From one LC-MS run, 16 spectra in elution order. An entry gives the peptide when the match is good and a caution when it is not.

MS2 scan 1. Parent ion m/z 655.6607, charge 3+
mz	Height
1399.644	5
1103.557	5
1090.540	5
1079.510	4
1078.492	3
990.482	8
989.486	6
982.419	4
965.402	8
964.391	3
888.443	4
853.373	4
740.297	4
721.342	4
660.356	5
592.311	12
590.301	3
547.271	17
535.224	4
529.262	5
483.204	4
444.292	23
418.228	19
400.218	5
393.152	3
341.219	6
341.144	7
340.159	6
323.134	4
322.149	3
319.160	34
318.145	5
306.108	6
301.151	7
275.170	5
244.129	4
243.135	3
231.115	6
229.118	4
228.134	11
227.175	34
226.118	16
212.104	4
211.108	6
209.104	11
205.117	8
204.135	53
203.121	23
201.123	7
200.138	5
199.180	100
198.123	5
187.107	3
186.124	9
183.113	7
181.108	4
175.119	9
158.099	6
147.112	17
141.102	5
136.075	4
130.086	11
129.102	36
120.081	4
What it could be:
#1 IINPQN[Deamidated]GHTTNNIEVDGK, probability 0.90
Molecular formula: C82H133N25O31
Cleavages seen: 12 of 17
Taxon: Proteus mirabilis
Precursor neutral mass: 1963.960 Da
Peak labels:
y1-18	129.102
y1-17	130.086
y1	147.112
y2-18	186.124
y2-17	187.107
internal PQ-28	198.123
a2	199.180
internal IN-28	200.138
internal EV-28	201.123
y2	204.135
internal EV-18	211.108
internal NP	212.104
internal PQ	226.118
b2	227.175
internal IN	228.134
internal EV	229.118
internal IE	243.135
y3-18	301.151
y3	319.160
internal NPQ	340.159
internal PQN[Deamidated]	341.144
b3	341.219
y4-18	400.218
y4	418.228
y5-18	529.262
internal PQN[Deamidated]GH	535.224
y5	547.271
y6	660.356
b7-17	721.342
y8	888.443
y9	989.486
y10	1090.540
y13	1399.644

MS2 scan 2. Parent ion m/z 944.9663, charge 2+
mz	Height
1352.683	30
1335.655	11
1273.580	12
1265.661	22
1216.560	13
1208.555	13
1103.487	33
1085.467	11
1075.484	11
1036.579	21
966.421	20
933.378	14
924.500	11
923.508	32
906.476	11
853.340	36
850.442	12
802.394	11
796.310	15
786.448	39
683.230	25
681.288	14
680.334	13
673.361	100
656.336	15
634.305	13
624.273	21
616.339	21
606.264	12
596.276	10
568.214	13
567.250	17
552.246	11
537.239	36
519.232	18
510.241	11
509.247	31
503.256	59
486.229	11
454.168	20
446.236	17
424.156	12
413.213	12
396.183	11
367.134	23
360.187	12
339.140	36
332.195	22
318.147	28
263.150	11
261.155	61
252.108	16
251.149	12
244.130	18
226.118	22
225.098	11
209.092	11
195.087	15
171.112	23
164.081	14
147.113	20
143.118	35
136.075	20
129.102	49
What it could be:
#1 GLN[Deamidated]GGHSGGDIHLGLGNANK, probability 0.98
Molecular formula: C78H125N27O28
Cleavages seen: 15 of 19
Taxon: Proteus mirabilis
Precursor neutral mass: 1887.918 Da
Peak labels:
y1-18	129.102
a2	143.118
y1	147.113
b2	171.112
internal GH	195.087
internal HS	225.098
y2-17	244.130
internal IH	251.149
internal GGH	252.108
y2	261.155
y3	332.195
internal GGHS	339.140
internal N[Deamidated]GGH	367.134
y4	446.236
y5-17	486.229
y5	503.256
a6	509.247
b6-18	519.232
b6	537.239
b12(2+)	552.246
a7	596.276
b7-18	606.264
y6	616.339
b7	624.273
y7-17	656.336
y7	673.361
b8	681.288
y8	786.448
y17(2+)	802.394
b10	853.340
y9-17	906.476
y9	923.508
b11	966.421
y10	1036.579
a12	1075.484
b12-18	1085.467
b12	1103.487
b13	1216.560
y13	1265.661
b14	1273.580
y14-17	1335.655
y14	1352.683

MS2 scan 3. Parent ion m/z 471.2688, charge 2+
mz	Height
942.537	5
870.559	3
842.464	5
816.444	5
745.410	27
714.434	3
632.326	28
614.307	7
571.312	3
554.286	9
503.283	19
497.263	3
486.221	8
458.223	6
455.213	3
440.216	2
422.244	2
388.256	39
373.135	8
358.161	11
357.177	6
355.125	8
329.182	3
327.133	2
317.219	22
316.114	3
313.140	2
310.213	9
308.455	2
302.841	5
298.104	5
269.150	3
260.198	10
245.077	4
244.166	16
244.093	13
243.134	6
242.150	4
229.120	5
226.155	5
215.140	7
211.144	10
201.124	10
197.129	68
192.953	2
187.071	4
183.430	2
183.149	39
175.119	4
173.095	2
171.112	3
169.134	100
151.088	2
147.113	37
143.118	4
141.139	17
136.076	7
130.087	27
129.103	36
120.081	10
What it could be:
#1 [Delta:H(2)C(2)]-VALEDAGLK, probability 0.85
Cleavages seen: 8 of 8
Taxon: Proteus mirabilis
Precursor neutral mass: 940.523 Da
Peak labels:
y1-18	129.103
y1-17	130.087
internal GL-28	143.118
y1	147.113
a2	169.134
internal GL	171.112
internal DA	187.071
b2	197.129
internal LE-28	215.140
internal AGL	242.150
internal LE	243.134
internal DAG	244.093
internal ED	245.077
y2	260.198
internal EDA-18	298.104
b3	310.213
internal EDA	316.114
y3	317.219
internal DAGL	357.177
internal LED	358.161
internal EDAG	373.135
y4	388.256
y5	503.283
b5	554.286
y6	632.326
y7	745.410
y8	816.444

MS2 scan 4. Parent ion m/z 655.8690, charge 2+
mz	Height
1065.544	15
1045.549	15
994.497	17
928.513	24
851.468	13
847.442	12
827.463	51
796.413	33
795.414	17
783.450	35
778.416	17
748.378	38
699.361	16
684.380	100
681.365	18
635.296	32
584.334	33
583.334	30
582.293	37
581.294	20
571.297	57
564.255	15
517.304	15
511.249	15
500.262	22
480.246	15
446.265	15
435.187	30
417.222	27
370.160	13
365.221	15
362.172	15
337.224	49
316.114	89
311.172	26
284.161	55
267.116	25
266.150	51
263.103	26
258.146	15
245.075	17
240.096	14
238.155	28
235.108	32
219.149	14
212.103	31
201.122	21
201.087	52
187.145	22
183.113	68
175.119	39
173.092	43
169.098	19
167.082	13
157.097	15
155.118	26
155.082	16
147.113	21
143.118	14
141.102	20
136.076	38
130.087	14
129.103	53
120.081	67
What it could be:
#1 [Delta:H(2)C(2)]-VGTVTPNVAEAVK, probability 0.85
Cleavages seen: 8 of 12
Taxon: Proteus mirabilis
Precursor neutral mass: 1309.723 Da
Peak labels:
y1-18	129.103
y1-17	130.087
y1	147.113
a2	155.118
b2	183.113
internal GTV	258.146
b3-18	266.150
b3	284.161
internal PNV	311.172
b4-18	365.221
y4	446.265
internal PNVAE	511.249
y5	517.304
internal PNVAEA	582.293
y12-18(2+)	584.334
y8	827.463
y9	928.513
b11	1065.544

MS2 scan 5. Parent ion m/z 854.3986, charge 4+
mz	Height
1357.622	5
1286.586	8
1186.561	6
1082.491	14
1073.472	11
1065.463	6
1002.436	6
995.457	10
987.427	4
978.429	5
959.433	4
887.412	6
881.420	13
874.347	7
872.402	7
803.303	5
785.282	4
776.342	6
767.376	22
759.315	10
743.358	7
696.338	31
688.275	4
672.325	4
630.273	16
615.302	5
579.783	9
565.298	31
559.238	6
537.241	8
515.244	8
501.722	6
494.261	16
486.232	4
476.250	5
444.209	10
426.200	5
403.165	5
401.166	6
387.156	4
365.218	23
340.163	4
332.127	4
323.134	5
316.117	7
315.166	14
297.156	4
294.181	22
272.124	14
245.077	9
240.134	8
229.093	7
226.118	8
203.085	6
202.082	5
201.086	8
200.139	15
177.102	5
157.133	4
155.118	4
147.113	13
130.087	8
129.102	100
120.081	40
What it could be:
#1 AC[Carbamidomethyl]GIM[Oxidation]PLAGGNNSIHIVN[Deamidated]YDDAYRDYLQEK, probability 0.15
#2 AC[Carbamidomethyl]GIM[Oxidation]PLAGGNN[Deamidated]SIHIVNYDDAYRDYLQEK, probability 0.15
#3 AC[Carbamidomethyl]GIM[Oxidation]PLAGGN[Deamidated]NSIHIVNYDDAYRDYLQEK, probability 0.15
#4 PMGLHSYTWEPYLNHEWNEEYPHKVEK via the M+1 peak, probability 0.10
Precursor neutral mass: 3413.565 Da
Peak labels, assuming the first:
y1-18	129.102
y1-17	130.087
y1	147.113
y7(2+)	476.250
b9	887.412

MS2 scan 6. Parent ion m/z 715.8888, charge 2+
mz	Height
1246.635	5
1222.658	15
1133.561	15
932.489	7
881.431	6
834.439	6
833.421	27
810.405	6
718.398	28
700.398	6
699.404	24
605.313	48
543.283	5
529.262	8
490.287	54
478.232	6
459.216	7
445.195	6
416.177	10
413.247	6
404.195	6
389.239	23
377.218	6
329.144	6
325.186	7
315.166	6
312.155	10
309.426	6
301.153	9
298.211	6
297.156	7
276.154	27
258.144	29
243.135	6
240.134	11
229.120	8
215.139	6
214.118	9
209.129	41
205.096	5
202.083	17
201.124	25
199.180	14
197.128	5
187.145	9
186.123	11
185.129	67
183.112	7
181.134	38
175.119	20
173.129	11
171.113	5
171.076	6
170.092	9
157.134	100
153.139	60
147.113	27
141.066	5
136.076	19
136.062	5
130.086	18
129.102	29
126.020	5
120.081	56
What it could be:
#1 AIISNVDLN[Deamidated]TIEK, probability 0.99
Molecular formula: C62H107N15O23
Cleavages seen: 10 of 12
Taxon: Proteus mirabilis
Precursor neutral mass: 1429.763 Da
Peak labels:
y1-18	129.102
y1-17	130.086
y1	147.113
a2	157.134
internal IS-28	173.129
internal IS-18	183.112
b2	185.129
internal NV-28	186.123
internal TI-28	187.145
internal TI-18	197.128
internal IS	201.124
internal SN	202.083
internal NV	214.118
internal TI	215.139
internal IE	243.135
y2-18	258.144
y2	276.154
internal ISN-18	297.156
b3	298.211
internal ISN	315.166
internal NVD	329.144
y3	389.239
internal SNVD	416.177
internal DLN[Deamidated]T	445.195
y4	490.287
y5	605.313
y6-18	700.398
y6	718.398
y7	833.421
y8	932.489
y10	1133.561
y11	1246.635

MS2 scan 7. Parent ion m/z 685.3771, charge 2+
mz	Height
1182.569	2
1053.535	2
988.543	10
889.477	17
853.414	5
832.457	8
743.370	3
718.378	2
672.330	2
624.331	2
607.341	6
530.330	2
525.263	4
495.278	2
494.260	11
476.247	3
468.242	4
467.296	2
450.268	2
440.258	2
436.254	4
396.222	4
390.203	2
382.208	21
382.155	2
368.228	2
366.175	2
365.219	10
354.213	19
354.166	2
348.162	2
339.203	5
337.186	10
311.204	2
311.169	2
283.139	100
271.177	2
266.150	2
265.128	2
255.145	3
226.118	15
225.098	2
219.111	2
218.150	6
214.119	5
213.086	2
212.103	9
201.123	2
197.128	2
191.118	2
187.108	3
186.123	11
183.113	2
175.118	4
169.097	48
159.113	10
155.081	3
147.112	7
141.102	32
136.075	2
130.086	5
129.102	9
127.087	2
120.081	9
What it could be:
#1 [Delta:H(2)C(2)]-AANVVGPQIEFAK, probability 0.90
Cleavages seen: 10 of 12
Taxon: Proteus mirabilis
Precursor neutral mass: 1368.740 Da
Peak labels:
imm F	120.081
internal GP-28	127.087
y1-18	129.102
y1-17	130.086
a2	141.102
y1	147.112
internal GP	155.081
b2	169.097
internal NV-28	186.123
internal FA-28	191.118
y2-17	201.123
internal NV	214.119
y2	218.150
internal FA	219.111
internal PQ	226.118
a3	255.145
b3-18	265.128
b3	283.139
internal PQI	339.203
a4	354.213
y3	365.219
b4	382.208
internal IEF	390.203
internal GPQI	396.222
internal PQIE	468.242
y4-18	476.247
y4	494.260
y5	607.341
y6-17	718.378
y7	832.457
y8	889.477
y9	988.543

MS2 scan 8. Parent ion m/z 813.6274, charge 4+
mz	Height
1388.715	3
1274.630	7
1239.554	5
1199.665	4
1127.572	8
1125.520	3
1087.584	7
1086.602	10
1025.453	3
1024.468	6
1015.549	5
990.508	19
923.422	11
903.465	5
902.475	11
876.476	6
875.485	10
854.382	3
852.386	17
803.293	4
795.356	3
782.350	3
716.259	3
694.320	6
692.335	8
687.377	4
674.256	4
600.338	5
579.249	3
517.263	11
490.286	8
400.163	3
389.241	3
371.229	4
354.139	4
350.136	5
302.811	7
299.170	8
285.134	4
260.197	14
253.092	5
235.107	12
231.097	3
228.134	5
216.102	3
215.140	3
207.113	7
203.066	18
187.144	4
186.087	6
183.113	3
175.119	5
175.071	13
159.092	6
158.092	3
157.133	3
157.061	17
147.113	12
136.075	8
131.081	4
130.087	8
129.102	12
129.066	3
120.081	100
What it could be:
#1 SDFSGYDHNEQQGTINAIFHN[Deamidated]GQTVTELK, probability 0.85
Molecular formula: C140H207N39O51
Cleavages seen: 10 of 28
Taxon: Proteus mirabilis
Precursor neutral mass: 3250.480 Da
Peak labels:
imm F	120.081
y1-18	129.102
y1-17	130.087
imm Y	136.075
y1	147.113
internal QG-28	158.092
a2	175.071
internal QG	186.087
internal TI-28	187.144
b2	203.066
internal FS-28	207.113
internal TI	215.140
internal IN	228.134
internal TE	231.097
internal FS	235.107
internal DH	253.092
y2	260.197
internal FH	285.134
internal INA	299.170
b3	350.136
y3-18	371.229
y3	389.241
internal FHN[Deamidated]	400.163
y4	490.286
y8	875.485
y9	990.508
y10	1127.572
y11	1274.630

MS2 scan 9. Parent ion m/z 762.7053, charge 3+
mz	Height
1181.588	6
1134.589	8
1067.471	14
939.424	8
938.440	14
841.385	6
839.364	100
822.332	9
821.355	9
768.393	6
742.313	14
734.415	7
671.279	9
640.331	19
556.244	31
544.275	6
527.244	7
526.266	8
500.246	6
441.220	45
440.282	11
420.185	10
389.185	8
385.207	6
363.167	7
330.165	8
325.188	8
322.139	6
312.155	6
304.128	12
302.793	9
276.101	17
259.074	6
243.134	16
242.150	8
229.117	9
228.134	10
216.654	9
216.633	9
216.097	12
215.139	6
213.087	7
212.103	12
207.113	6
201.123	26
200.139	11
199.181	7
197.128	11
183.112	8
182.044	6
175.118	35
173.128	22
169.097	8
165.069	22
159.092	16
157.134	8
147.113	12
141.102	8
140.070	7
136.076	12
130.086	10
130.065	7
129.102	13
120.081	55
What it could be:
#1 QTSLNLQSFSLEVPADDHER, probability 0.90
Molecular formula: C97H152N28O36
Cleavages seen: 9 of 19
Taxon: Proteus mirabilis
Precursor neutral mass: 2285.094 Da
Peak labels:
imm F	120.081
internal PA-28	141.102
internal PA	169.097
internal SL-28	173.128
y1	175.118
internal SL-18	183.112
internal VP	197.128
internal LN-28	200.139
internal SL	201.123
b2-18	212.103
b2-17	213.087
internal LE-28	215.139
internal QS	216.097
internal LN	228.134
internal EV	229.117
internal LQ	242.150
internal LE	243.134
internal SFS-18	304.128
internal SLE-18	312.155
internal SFS	322.139
internal SLE	330.165
internal QSF	363.167
y7(2+)	420.185
y3	441.220
b5-18	526.266
b5-17	527.244
b5	544.275
y4	556.244
b6-17	640.331
y5	671.279
y6	742.313
b7-17	768.393
y7-18	821.355
y7-17	822.332
y7	839.364
y8	938.440
y9	1067.471

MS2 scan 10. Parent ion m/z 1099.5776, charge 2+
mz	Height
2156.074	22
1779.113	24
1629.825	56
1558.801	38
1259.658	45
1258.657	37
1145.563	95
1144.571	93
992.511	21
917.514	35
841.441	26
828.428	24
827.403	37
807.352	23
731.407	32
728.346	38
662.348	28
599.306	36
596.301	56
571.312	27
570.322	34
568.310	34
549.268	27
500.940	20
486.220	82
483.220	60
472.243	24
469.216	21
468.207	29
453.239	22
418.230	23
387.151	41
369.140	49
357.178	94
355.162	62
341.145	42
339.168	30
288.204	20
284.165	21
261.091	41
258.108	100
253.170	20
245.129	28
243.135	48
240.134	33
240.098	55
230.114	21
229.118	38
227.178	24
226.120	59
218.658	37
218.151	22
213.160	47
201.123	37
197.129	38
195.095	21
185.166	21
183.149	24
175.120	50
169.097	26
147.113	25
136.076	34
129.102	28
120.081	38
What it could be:
#1 VEQEVLELLPQEQIMAEAK via the M+1 peak, probability 0.98
Molecular formula: C96H161N23O33S
Cleavages seen: 10 of 18
Taxon: Proteus mirabilis
Precursor neutral mass: 2197.141 Da (M+1 peak)
Peak labels:
y1-18	129.102
y1	147.113
a2	201.123
y2	218.151
b2	229.118
b3-18	339.168
internal PQE	355.162
b3	357.178
internal EQE-18	369.140
internal EQE	387.151
y4	418.230
b4-18	468.207
internal PQEQ	483.220
b4	486.220
y5	549.268
internal PQEQI	596.301
y6	662.348
b7	827.403
y10	1144.571

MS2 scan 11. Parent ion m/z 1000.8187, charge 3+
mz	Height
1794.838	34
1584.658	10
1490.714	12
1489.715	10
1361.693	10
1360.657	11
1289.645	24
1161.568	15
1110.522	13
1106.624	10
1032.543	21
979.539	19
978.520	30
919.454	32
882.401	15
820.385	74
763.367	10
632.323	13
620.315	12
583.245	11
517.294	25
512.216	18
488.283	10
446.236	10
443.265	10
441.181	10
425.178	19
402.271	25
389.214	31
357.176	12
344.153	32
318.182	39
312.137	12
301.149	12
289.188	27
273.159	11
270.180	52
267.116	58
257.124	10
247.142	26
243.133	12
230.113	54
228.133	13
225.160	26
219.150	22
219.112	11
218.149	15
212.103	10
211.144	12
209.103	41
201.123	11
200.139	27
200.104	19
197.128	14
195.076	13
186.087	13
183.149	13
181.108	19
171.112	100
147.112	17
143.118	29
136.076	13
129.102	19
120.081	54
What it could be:
#1 QNQN[Deamidated]PAVSPDGSFLVM[Oxidation]VSSESGRQHIAK, probability 0.20
#2 QN[Deamidated]QNPAVSPDGSFLVM[Oxidation]VSSESGRQHIAK, probability 0.20
#3 QNQ[Deamidated]NPAVSPDGSFLVM[Oxidation]VSSESGRQHIAK, probability 0.05
Precursor neutral mass: 2999.434 Da
Peak labels, assuming the first:
imm F	120.081
y1-18	129.102
y1	147.112
y2-18	200.139
y2-17	201.123
y2	218.149
b5	583.245

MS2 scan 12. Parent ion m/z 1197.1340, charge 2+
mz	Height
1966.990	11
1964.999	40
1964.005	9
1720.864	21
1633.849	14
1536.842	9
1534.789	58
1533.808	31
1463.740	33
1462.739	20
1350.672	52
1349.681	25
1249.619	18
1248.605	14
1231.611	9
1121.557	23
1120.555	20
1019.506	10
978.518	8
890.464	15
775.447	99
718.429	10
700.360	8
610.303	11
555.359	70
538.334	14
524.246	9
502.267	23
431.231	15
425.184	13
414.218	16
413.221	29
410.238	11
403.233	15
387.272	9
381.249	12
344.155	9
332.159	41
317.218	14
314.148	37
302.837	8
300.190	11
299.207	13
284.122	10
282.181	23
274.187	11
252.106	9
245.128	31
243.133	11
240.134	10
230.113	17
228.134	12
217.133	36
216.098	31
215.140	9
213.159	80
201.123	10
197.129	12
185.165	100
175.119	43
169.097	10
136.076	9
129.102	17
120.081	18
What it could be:
#1 VISQPFSVALTQ[Deamidated]TEDGYPALVR via the M+1 peak, probability 0.80
#2 VISQPFSVALTQTEDGYPALVR via the M+2 peak, probability 0.10
The extra dalton could be deamidation or an isotope peak.
Taxon: Proteus mirabilis
Precursor neutral mass: 2392.253 Da (M+1 peak)
Peak labels, assuming the first:
imm F	120.081
imm Y	136.076
internal PA	169.097
y1	175.119
a2	185.165
internal LT-18	197.129
internal IS	201.123
b2	213.159
internal LT	215.140
internal SQ	216.098
internal PF-28	217.133
internal PF	245.128
y2	274.187
b3-18	282.181
b3	300.190
internal PFS-18	314.148
internal PFS	332.159
internal PALV	381.249
y3	387.272
b4-18	410.238
internal PFSV	431.231
internal PFSVA	502.267
y5-17	538.334
y5	555.359
y6	718.429
y7	775.447
y8	890.464
y9	1019.506
y10	1120.555
y10 13C	1121.557
y11-18	1231.611
y11	1249.619
y12	1350.672
y13	1463.740
y14	1534.789
y15	1633.849
y16	1720.864
y18	1964.999

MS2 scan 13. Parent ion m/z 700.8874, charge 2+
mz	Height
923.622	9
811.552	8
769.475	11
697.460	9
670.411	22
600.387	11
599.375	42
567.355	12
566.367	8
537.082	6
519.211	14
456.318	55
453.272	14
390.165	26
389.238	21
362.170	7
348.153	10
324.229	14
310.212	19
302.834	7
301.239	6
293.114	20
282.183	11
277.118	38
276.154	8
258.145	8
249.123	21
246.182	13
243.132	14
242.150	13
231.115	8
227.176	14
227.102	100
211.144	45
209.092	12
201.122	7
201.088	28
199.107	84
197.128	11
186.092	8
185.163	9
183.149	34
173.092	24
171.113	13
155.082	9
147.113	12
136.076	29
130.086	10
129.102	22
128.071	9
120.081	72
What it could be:
#1 [Delta:H(2)C(2)]-EAYELVAPILEK, probability 0.90
Cleavages seen: 9 of 11
Taxon: Proteus mirabilis
Precursor neutral mass: 1399.760 Da
Peak labels:
a1	128.071
y1-18	129.102
y1-17	130.086
imm Y	136.076
y1	147.113
internal VA	171.113
internal PI-28	183.149
a2	199.107
b2-18	209.092
internal PI	211.144
b2	227.102
internal IL	227.176
internal EL	243.132
y2-18	258.145
y2	276.154
internal API	282.183
internal YE	293.114
internal PIL	324.229
a3	362.170
y3	389.238
b3	390.165
internal PILE	453.272
b4	519.211
y5	599.375
y6	670.411
y7	769.475

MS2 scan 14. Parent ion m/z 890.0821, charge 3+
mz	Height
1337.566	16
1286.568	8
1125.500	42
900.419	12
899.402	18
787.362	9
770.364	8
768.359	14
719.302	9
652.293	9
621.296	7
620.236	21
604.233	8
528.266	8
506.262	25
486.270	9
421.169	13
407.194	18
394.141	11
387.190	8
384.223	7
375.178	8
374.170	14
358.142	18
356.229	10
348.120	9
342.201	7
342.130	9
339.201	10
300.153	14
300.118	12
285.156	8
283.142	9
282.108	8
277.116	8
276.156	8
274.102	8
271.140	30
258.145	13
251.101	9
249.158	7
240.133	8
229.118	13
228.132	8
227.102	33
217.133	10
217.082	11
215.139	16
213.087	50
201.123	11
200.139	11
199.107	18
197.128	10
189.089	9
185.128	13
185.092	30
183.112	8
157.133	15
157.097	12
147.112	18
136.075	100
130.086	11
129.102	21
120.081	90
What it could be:
#1 VGNIFSADLFYSP[Oxidation]DPEMFDVMEK via the M+1 peak, probability 0.85
Molecular formula: C121H175N25O39S2
Cleavages seen: 11 of 22
Taxon: Proteus mirabilis
Precursor neutral mass: 2667.224 Da (M+1 peak)
Peak labels:
imm F	120.081
a2	129.102
y1-17	130.086
imm Y	136.075
y1	147.112
b2	157.097
internal DP-28	185.092
internal PE-28	199.107
internal NI-28	200.139
internal DL-28	201.123
internal DP	213.087
internal PE	227.102
internal NI	228.132
internal DL	229.118
internal YS	251.101
y2-18	258.145
b3	271.140
internal SAD	274.102
y2	276.156
internal GNI	285.156
internal ADL	300.153
internal DPE	342.130
a4	356.229
internal PEM	358.142
b4	384.223
internal SADL	387.190
internal MFD	394.141
y3	407.194
internal FSAD	421.169
y4	506.262
internal PEMFD	620.236
y5	621.296
internal PEMFDV	719.302
y6	768.359
b8-17	787.362
y7	899.402
y9	1125.500

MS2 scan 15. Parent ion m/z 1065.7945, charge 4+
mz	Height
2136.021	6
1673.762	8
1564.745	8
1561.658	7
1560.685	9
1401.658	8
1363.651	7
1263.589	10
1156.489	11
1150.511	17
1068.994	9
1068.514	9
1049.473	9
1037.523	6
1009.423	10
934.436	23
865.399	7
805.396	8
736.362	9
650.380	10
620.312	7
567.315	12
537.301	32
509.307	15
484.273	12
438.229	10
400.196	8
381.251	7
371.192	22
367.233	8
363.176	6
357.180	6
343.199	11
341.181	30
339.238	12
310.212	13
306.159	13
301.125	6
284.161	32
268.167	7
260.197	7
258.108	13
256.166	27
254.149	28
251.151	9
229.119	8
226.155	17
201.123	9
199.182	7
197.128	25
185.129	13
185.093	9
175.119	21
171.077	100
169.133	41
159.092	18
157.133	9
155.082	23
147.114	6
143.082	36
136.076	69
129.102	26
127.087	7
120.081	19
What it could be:
#1 [Delta:H(2)C(2)]-SGIGPVIAADIIHDGDVEIVKPQHVIC[Carbamidomethyl]HLTDENASINMR, probability 0.40
Precursor neutral mass: 4259.149 Da
Peak labels:
a2	143.082
b2	171.077
y1	175.119
internal GPV	254.149
a3	256.166
internal AAD	258.108
internal IGP	268.167
b3	284.161
y2	306.159
internal PVI	310.212
b4	341.181
internal PQH	363.176
internal IGPV	367.233
internal IAAD	371.192
internal PVIA	381.251
b5	438.229
a6	509.307
b6	537.301
internal PVIAAD	567.315
y5	620.312
b7	650.380
y7	805.396
y8	934.436
y38(4+)	1037.523
y9	1049.473
y10	1150.511
y11	1263.589
y13	1560.685
y14	1673.762

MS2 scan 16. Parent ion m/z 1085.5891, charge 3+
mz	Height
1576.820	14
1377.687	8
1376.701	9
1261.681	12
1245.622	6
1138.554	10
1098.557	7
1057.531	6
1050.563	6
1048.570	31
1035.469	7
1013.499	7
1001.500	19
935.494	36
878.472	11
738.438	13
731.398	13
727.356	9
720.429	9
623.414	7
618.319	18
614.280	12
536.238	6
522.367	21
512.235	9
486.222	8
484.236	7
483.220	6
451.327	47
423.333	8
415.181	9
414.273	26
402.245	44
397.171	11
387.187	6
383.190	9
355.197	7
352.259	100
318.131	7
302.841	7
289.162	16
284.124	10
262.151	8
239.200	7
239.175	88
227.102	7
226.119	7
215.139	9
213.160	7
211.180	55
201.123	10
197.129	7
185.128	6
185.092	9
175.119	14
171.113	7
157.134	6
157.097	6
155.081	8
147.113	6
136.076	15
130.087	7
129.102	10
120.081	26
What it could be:
#1 [Delta:H(2)C(2)]-VILVATDLTPSETAQLSLDNVLGFITDLGGR, probability 0.90
Cleavages seen: 16 of 30
Taxon: Proteus mirabilis
Precursor neutral mass: 3253.745 Da
Peak labels:
imm F	120.081
internal PS-28	157.097
internal VA	171.113
y1	175.119
internal PS	185.092
internal LT-18	197.129
internal LS	201.123
a2	211.180
internal LV	213.160
internal LT	215.139
b2	239.175
y3	289.162
internal SET	318.131
b3	352.259
internal VATD	387.187
y4	402.245
internal TPSE	415.181
a4	423.333
b4	451.327
internal PSETA	486.222
b5	522.367
internal PSETAQ	614.280
y6	618.319
b6	623.414
b7-18	720.429
y7	731.398
b7	738.438
y8	878.472
y9	935.494
y10	1048.570
y12	1261.681
y15	1576.820

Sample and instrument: The study's record names Candida albicans and Proteus mirabilis HI4320. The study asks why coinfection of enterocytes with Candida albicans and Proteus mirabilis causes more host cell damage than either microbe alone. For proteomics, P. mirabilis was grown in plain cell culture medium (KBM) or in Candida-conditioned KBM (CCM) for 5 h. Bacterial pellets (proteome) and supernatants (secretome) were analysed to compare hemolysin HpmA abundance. Recorded for this sample: strain: HI4320; medium: KBM cell culture medium; treatment: none (unconditioned medium); time: 5 h. Proteins were digested with trypsin. Tandem mass spectra were obtained on Q Exactive HF.